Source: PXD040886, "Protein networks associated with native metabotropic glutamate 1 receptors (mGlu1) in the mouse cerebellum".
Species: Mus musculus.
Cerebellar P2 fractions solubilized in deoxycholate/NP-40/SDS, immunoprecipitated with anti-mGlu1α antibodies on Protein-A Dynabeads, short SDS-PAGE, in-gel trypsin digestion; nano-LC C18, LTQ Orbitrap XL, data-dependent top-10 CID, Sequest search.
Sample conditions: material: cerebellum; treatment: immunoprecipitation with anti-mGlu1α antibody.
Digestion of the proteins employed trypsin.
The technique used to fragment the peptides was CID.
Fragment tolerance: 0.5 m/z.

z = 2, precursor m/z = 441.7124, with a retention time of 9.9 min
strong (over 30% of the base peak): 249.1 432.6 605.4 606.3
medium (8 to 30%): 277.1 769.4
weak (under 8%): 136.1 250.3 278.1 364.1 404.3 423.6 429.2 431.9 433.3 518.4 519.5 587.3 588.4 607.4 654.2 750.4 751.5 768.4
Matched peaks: [(404.3, "y4"), (606.3, "y6"), (769.4, "y7"), (277.1, "b2"), (751.5, "y7-H2O"), (249.1, "a2"), (432.6, "precursor-H2O 2+"), (136.1, "immonium Y")]
Match: IYSN[+0.9840]AGEK (confidence 95%)
PTMs: deamidation on N4; Formula: C38H59N9O15; Calculated mass: 881.4131 Da; Precursor mass error: -3.2 ppm; Intensity explained: 70%; Taxon: Mus musculus; Order not fixed by the main ion series: S3-N4, A5-K8